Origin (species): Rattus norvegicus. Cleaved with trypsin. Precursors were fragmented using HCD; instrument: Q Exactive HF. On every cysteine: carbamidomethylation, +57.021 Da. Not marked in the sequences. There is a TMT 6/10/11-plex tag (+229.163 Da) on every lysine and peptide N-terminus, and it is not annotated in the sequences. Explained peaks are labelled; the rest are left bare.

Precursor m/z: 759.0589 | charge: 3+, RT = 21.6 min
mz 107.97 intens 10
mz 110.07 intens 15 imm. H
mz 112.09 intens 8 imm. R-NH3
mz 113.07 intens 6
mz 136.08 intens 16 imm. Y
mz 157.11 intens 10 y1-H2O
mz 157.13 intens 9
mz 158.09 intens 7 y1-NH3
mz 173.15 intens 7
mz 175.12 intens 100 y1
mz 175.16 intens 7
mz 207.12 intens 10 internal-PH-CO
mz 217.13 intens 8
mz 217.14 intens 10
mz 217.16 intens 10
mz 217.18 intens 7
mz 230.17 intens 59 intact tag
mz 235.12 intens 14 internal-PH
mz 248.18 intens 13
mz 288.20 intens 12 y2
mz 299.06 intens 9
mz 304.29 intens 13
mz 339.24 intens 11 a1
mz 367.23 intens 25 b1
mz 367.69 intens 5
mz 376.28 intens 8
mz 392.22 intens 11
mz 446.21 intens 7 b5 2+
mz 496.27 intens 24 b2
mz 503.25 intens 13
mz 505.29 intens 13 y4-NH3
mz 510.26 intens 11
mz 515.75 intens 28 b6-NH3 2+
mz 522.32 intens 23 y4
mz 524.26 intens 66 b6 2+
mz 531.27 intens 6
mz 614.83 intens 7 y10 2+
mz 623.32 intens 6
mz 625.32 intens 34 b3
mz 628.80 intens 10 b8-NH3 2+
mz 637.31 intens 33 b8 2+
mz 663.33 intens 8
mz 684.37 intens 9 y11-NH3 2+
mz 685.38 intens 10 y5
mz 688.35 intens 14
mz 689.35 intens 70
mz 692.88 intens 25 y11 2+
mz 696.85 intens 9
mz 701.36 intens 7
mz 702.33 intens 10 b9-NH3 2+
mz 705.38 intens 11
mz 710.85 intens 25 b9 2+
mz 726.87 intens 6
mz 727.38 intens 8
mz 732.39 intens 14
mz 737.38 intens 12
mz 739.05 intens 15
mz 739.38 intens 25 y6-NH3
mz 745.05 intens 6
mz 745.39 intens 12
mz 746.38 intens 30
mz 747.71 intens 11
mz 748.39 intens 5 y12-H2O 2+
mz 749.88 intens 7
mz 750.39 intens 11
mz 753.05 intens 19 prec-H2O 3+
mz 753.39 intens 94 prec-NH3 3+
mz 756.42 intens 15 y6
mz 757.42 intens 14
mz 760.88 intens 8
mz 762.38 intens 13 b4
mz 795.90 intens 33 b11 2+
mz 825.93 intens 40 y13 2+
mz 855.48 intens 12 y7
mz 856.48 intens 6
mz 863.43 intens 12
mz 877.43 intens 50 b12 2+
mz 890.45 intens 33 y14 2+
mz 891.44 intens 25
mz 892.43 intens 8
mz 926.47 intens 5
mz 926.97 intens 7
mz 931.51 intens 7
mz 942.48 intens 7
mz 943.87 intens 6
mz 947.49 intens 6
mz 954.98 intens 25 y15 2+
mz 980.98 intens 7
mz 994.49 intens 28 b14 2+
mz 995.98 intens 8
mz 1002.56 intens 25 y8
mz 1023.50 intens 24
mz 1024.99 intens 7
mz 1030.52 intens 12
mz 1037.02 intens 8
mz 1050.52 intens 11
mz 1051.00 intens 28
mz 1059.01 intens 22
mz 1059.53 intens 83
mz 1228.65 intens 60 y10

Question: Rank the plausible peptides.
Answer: HEEHERPEFVAYPHLR
ID confidence: near certain, 99%
Other candidates: none

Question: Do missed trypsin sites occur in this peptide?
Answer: None.

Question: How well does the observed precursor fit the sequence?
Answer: Calc. m/z 759.0572, error +2.3 ppm.

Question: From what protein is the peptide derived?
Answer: Cytochrome c oxidase subunit 6A1, mitochondrial (Cox6a1, P10818), residues 65 to 80.